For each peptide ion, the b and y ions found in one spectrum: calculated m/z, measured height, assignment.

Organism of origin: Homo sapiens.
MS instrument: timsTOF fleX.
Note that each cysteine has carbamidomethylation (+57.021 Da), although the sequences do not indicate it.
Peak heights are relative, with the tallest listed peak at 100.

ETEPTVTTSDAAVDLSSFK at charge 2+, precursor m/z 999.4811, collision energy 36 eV
<pre>
(360.140, 46) (b3)
(558.241, 86) (b5)
(657.309, 78) (b6)
(696.356, 48) (y6)
(795.425, 100) (y7)
(1440.722, 36) (y14)
</pre>

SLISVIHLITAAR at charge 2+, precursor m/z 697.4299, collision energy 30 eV
<pre>
(418.241, 62) (y4)
(500.308, 48) (b5)
(644.409, 42) (y6)
(750.451, 18) (b7)
(781.468, 100) (y7)
(863.535, 45) (b8)
(894.552, 46) (y8)
(993.620, 42) (y9)
(1080.652, 55) (y10)
(1193.736, 52) (y11)
</pre>

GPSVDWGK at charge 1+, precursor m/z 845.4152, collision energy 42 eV
<pre>
(390.214, 79) (y3)
(456.209, 57) (b5)
(505.241, 100) (y4)
(604.309, 96) (y5)
(642.288, 80) (b6)
(691.341, 42) (y6)
(699.310, 29) (b7)
(788.394, 32) (y7)
</pre>

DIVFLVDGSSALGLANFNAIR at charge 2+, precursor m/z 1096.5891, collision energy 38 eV
<pre>
(473.283, 62) (y4)
(620.352, 42) (y5)
(687.408, 100) (b6)
(734.394, 56) (y6)
(805.432, 34) (y7)
(946.488, 10) (b9)
(975.537, 60) (y9)
(1033.520, 29) (b10)
(1088.621, 64) (y10)
(1104.557, 42) (b11)
(1159.658, 10) (y11)
(1217.641, 24) (b12)
</pre>

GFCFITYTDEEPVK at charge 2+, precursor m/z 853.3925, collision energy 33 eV
<pre>
(343.234, 35) (y3)
(365.128, 100) (b3)
(472.277, 51) (y4)
(512.196, 36) (b4)
(601.319, 66) (y5)
(625.280, 33) (b5)
(716.346, 14) (y6)
(726.328, 37) (b6)
(817.394, 48) (y7)
(889.391, 26) (b7)
(980.457, 36) (y8)
(990.439, 36) (b8)
(1081.505, 41) (y9)
(1105.466, 21) (b9)
(1194.589, 26) (y10)
(1341.657, 31) (y11)
(1363.551, 22) (b11)
</pre>

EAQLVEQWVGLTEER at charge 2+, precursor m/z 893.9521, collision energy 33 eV
<pre>
(329.146, 100) (b3)
(534.252, 96) (y4)
(541.298, 93) (b5)
(647.336, 57) (y5)
(670.341, 58) (b6)
(704.357, 61) (y6)
(798.399, 86) (b7)
(803.426, 53) (y7)
(984.479, 12) (b8)
(989.505, 56) (y8)
(1083.547, 93) (b9)
(1117.564, 75) (y9)
(1458.759, 62) (y12)
</pre>

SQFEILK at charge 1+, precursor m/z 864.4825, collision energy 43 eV
<pre>
(363.166, 35) (b3)
(492.209, 42) (b4)
(502.324, 27) (y4)
(605.293, 100) (b5)
(649.392, 72) (y5)
</pre>

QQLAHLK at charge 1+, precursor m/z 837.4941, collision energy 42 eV
<pre>
(370.208, 34) (b3)
(397.256, 53) (y3)
(441.246, 53) (b4)
(468.293, 20) (y4)
(578.305, 33) (b5)
(581.377, 16) (y5)
(691.389, 100) (b6)
</pre>

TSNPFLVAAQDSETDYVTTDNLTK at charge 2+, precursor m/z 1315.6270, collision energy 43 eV
<pre>
(361.245, 100) (y3)
(475.287, 97) (y4)
(590.314, 15) (y5)
(660.335, 90) (b6)
(759.404, 79) (b7)
(792.410, 33) (y7)
(830.441, 88) (b8)
(901.478, 64) (b9)
(1029.536, 57) (b10)
(1054.542, 90) (y9)
(1144.563, 66) (b11)
(1169.568, 94) (y10)
(1461.686, 18) (b14)
(1601.718, 34) (y14)
</pre>